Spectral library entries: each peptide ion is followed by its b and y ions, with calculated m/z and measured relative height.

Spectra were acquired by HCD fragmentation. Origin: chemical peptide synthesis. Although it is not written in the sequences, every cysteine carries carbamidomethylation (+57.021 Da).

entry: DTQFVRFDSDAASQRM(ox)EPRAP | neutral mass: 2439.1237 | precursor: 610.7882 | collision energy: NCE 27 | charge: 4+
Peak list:
1) 742.0236 Th / 922 [y19+++]
2) 716.3396 Th / 153 [y6]
3) 716.3359 Th / 153 [y13++]
4) 699.3375 Th / 1000 [y18+++]
5) 672.8199 Th / 124 [y12++]
6) 650.3146 Th / 412 [y17+++]
7) 617.2919 Th / 115 [y16+++]
8) 615.3064 Th / 177 [y11++]
9) 579.7878 Th / 132 [y10++]
10) 544.2693 Th / 102 [y9++]
11) 492.2089 Th / 86 [b4]
12) 345.1405 Th / 131 [b3]
13) 217.0819 Th / 165 [b2]
14) 116.0706 Th / 257 [y1]

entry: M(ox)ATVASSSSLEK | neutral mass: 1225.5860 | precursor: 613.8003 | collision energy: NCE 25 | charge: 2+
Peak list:
1) 1079.5579 Th / 84 [y11]
2) 1008.5208 Th / 586 [y10]
3) 907.4731 Th / 555 [y9]
4) 808.4047 Th / 1000 [y8]
5) 737.3676 Th / 513 [y7]
6) 650.3356 Th / 178 [y6]
7) 540.2826 Th / 73 [y11++]
8) 419.1959 Th / 148 [b4]
9) 320.1275 Th / 291 [b3]
10) 219.0798 Th / 887 [b2]
11) 147.1128 Th / 160 [y1]

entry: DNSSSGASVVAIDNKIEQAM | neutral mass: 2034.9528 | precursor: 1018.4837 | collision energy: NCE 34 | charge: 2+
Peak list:
1) 1417.7356 Th / 72 [y13]
2) 1330.7035 Th / 98 [y12]
3) 1231.6351 Th / 437 [y11]
4) 1132.5667 Th / 751 [y10]
5) 1061.5295 Th / 363 [y9]
6) 975.4378 Th / 130 [b11]
7) 948.4455 Th / 780 [y8]
8) 904.4007 Th / 101 [b10]
9) 833.4186 Th / 550 [y7]
10) 805.3323 Th / 164 [b9]
11) 719.3756 Th / 413 [y6]
12) 706.2639 Th / 266 [b8]
13) 619.2318 Th / 430 [b7]
14) 548.1947 Th / 172 [b6]
15) 491.1732 Th / 129 [b5]
16) 478.1966 Th / 66 [y4]
17) 404.1412 Th / 140 [b4]
18) 349.1540 Th / 196 [y3]
19) 317.1092 Th / 516 [b3]
20) 230.0771 Th / 1000 [b2]
21) 221.0954 Th / 346 [y2]
22) 150.0583 Th / 521 [y1]

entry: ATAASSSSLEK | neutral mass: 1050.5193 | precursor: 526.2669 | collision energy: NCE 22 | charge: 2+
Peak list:
1) 879.4418 Th / 1000 [y9]
2) 808.4047 Th / 706 [y8]
3) 737.3676 Th / 825 [y7]
4) 650.3356 Th / 356 [y6]
5) 563.3035 Th / 106 [y5]
6) 490.7484 Th / 149 [y10++]
7) 440.2245 Th / 192 [y9++]
8) 315.1663 Th / 305 [b4]
9) 244.1292 Th / 177 [b3]
10) 173.0921 Th / 489 [b2]
11) 147.1128 Th / 302 [y1]

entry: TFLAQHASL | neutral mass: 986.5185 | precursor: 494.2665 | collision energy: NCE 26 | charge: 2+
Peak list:
1) 886.4781 Th / 49 [y8]
2) 856.4312 Th / 47 [b8]
3) 769.3992 Th / 39 [b7]
4) 739.4097 Th / 1000 [y7]
5) 698.3621 Th / 19 [b6]
6) 626.3256 Th / 435 [y6]
7) 561.3031 Th / 6 [b5]
8) 555.2885 Th / 84 [y5]
9) 443.7427 Th / 61 [y8++]
10) 433.2445 Th / 22 [b4]
11) 428.7192 Th / 25 [b8++]
12) 427.2299 Th / 125 [y4]
13) 385.2032 Th / 16 [b7++]
14) 370.2085 Th / 84 [y7++]
15) 362.2074 Th / 113 [b3]
16) 349.6847 Th / 8 [b6++]
17) 290.1711 Th / 8 [y3]
18) 249.1234 Th / 679 [b2]
19) 219.1339 Th / 56 [y2]
20) 132.1019 Th / 35 [y1]
21) 110.0706 Th / 10 [immonium H]

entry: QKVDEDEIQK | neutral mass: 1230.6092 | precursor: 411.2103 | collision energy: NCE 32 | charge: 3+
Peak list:
1) 975.4630 Th / 176 [y8]
2) 876.3945 Th / 249 [y7]
3) 761.3676 Th / 123 [y6]
4) 632.3250 Th / 504 [y5]
5) 517.2980 Th / 400 [y4]
6) 388.2554 Th / 787 [y3]
7) 358.1665 Th / 253 [b6++]
8) 356.2292 Th / 144 [b3]
9) 275.1714 Th / 703 [y2]
10) 257.1608 Th / 809 [b2]
11) 147.1128 Th / 1000 [y1]

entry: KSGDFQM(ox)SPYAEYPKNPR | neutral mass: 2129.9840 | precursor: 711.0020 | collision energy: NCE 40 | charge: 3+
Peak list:
1) 1321.6536 Th / 73 [y11]
2) 1234.6215 Th / 197 [y10]
3) 1137.5687 Th / 115 [y9]
4) 974.5054 Th / 340 [y8]
5) 903.4683 Th / 281 [y7]
6) 897.3771 Th / 146 [b8]
7) 810.3451 Th / 43 [b7]
8) 774.4257 Th / 409 [y6]
9) 663.3097 Th / 165 [b6]
10) 617.8144 Th / 47 [y10++]
11) 611.3624 Th / 1000 [y5]
12) 535.2511 Th / 76 [b5]
13) 514.3096 Th / 227 [y4]
14) 449.1922 Th / 22 [b8++]
15) 405.6762 Th / 86 [b7++]
16) 388.1827 Th / 118 [b4]
17) 387.7165 Th / 28 [y6++]
18) 386.2146 Th / 172 [y3]
19) 332.1585 Th / 135 [b6++]
20) 306.1848 Th / 178 [y5++]
21) 272.1717 Th / 330 [y2]
22) 257.6584 Th / 19 [y4++]
23) 216.1343 Th / 26 [b2]
24) 175.1190 Th / 218 [y1]
25) 137.0815 Th / 16 [b3++]

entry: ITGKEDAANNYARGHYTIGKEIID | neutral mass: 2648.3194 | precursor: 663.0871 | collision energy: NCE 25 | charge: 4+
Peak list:
1) 932.4710 Th / 136 [y16++]
2) 888.5037 Th / 264 [y8]
3) 881.4188 Th / 122 [b16++]
4) 875.4496 Th / 179 [y15++]
5) 846.0858 Th / 360 [y23+++]
6) 839.4346 Th / 317 [b23+++]
7) 818.4281 Th / 231 [y14++]
8) 812.4032 Th / 656 [y22+++]
9) 801.7399 Th / 515 [b22+++]
10) 799.8871 Th / 637 [b15++]
11) 787.4560 Th / 256 [y7]
12) 786.3992 Th / 255 [b8]
13) 764.0452 Th / 328 [b21+++]
14) 750.6977 Th / 202 [y20+++]
15) 736.8964 Th / 199 [y13++]
16) 715.3621 Th / 115 [b7]
17) 707.6835 Th / 159 [y19+++]
18) 674.3719 Th / 350 [y6]
19) 669.3412 Th / 107 [y18+++]
20) 659.3256 Th / 1000 [b18+++]
21) 645.6622 Th / 111 [y17+++]
22) 623.3273 Th / 510 [y11++]
23) 621.6309 Th / 552 [b17+++]
24) 594.8166 Th / 253 [y10++]
25) 587.9483 Th / 283 [b16+++]
26) 533.5939 Th / 262 [b15+++]
27) 247.1288 Th / 409 [y2]
28) 215.1390 Th / 289 [b2]
29) 134.0448 Th / 462 [y1]

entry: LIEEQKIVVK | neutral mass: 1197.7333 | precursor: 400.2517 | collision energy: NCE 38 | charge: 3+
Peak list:
1) 972.5724 Th / 85 [y8]
2) 843.5298 Th / 115 [y7]
3) 741.4141 Th / 74 [b6]
4) 714.4872 Th / 88 [y6]
5) 586.4286 Th / 191 [y5]
6) 485.2606 Th / 42 [b4]
7) 458.3337 Th / 224 [y4]
8) 345.2496 Th / 289 [y3]
9) 246.1812 Th / 563 [y2]
10) 227.1754 Th / 108 [b2]
11) 147.1128 Th / 1000 [y1]

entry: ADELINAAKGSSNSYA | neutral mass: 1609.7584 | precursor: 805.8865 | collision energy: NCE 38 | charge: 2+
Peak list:
1) 1358.6547 Th / 5 [b14]
2) 1271.6227 Th / 4 [b13]
3) 1182.5750 Th / 15 [y12]
4) 1157.5797 Th / 3 [b12]
5) 1069.4908 Th / 37 [y11]
6) 983.5156 Th / 10 [b10]
7) 955.4479 Th / 23 [y10]
8) 884.4108 Th / 36 [y9]
9) 813.3737 Th / 65 [y8]
10) 798.3992 Th / 10 [b8]
11) 727.3621 Th / 32 [b7]
12) 656.3250 Th / 14 [b6]
13) 542.2820 Th / 31 [b5]
14) 429.1980 Th / 318 [b4]
15) 407.1905 Th / 3 [y8++]
16) 340.1503 Th / 38 [y3]
17) 316.1139 Th / 1000 [b3]
18) 253.1183 Th / 153 [y2]
19) 187.0713 Th / 689 [b2]

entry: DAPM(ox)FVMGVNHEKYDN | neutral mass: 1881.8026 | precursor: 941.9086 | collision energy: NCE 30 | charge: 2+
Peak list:
1) 1452.6576 Th / 137 [y12]
2) 1305.5892 Th / 186 [y11]
3) 1206.5208 Th / 467 [y10]
4) 1075.4803 Th / 345 [y9]
5) 919.3904 Th / 211 [y7]
6) 884.3951 Th / 101 [y15++]
7) 875.8818 Th / 119 [b15++]
8) 865.3583 Th / 185 [b8]
9) 848.8765 Th / 1000 [y14++]
10) 818.3683 Th / 78 [b14++]
11) 805.3475 Th / 159 [y6]
12) 677.2963 Th / 122 [b6]
13) 668.2886 Th / 122 [y5]
14) 578.2279 Th / 150 [b5]
15) 539.2460 Th / 190 [y4]
16) 431.1595 Th / 117 [b4]
17) 284.1241 Th / 144 [b3]
18) 133.0608 Th / 47 [y1]

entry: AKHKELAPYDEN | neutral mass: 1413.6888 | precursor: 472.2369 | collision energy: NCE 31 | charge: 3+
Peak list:
1) 1153.6000 Th / 18 [b10]
2) 1038.5731 Th / 11 [b9]
3) 875.5098 Th / 12 [b8]
4) 778.4570 Th / 250 [b7]
5) 707.4199 Th / 62 [b6]
6) 641.8250 Th / 270 [b11++]
7) 637.2464 Th / 15 [y5]
8) 594.3358 Th / 21 [b5]
9) 577.3036 Th / 567 [b10++]
10) 519.7902 Th / 276 [b9++]
11) 465.2932 Th / 19 [b4]
12) 438.2585 Th / 392 [b8++]
13) 389.7321 Th / 314 [b7++]
14) 354.2136 Th / 51 [b6++]
15) 337.1983 Th / 40 [b3]
16) 297.6715 Th / 6 [b5++]
17) 262.1034 Th / 27 [y2]
18) 200.1394 Th / 106 [b2]
19) 133.0608 Th / 1000 [y1]

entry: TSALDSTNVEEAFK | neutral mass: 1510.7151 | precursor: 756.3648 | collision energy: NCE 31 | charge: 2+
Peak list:
1) 1323.6427 Th / 196 [y12]
2) 1252.6056 Th / 346 [y11]
3) 1139.5215 Th / 1000 [y10]
4) 1024.4945 Th / 574 [y9]
5) 937.4625 Th / 238 [y8]
6) 889.4261 Th / 159 [b9]
7) 836.4149 Th / 240 [y7]
8) 722.3719 Th / 179 [y6]
9) 623.3035 Th / 304 [y5]
10) 494.2609 Th / 228 [y4]
11) 488.2351 Th / 89 [b5]
12) 373.2082 Th / 76 [b4]
13) 365.2183 Th / 144 [y3]
14) 294.1812 Th / 155 [y2]
15) 260.1241 Th / 708 [b3]
16) 189.0870 Th / 279 [b2]
17) 147.1128 Th / 412 [y1]

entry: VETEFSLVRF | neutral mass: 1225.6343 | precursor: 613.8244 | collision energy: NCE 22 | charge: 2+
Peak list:
1) 1127.5731 Th / 54 [y9]
2) 1061.5626 Th / 14 [b9]
3) 998.5306 Th / 699 [y8]
4) 905.4615 Th / 37 [b8]
5) 897.4828 Th / 155 [y7]
6) 806.3931 Th / 36 [b7]
7) 768.4403 Th / 396 [y6]
8) 693.3090 Th / 26 [b6]
9) 621.3719 Th / 370 [y5]
10) 606.2770 Th / 91 [b5]
11) 564.2902 Th / 48 [y9++]
12) 534.3398 Th / 115 [y4]
13) 531.2849 Th / 392 [b9++]
14) 499.7689 Th / 260 [y8++]
15) 459.2086 Th / 142 [b4]
16) 449.2451 Th / 5 [y7++]
17) 421.2558 Th / 151 [y3]
18) 384.7238 Th / 12 [y6++]
19) 330.1660 Th / 178 [b3]
20) 322.1874 Th / 263 [y2]
21) 229.1183 Th / 1000 [b2]
22) 166.0863 Th / 45 [y1]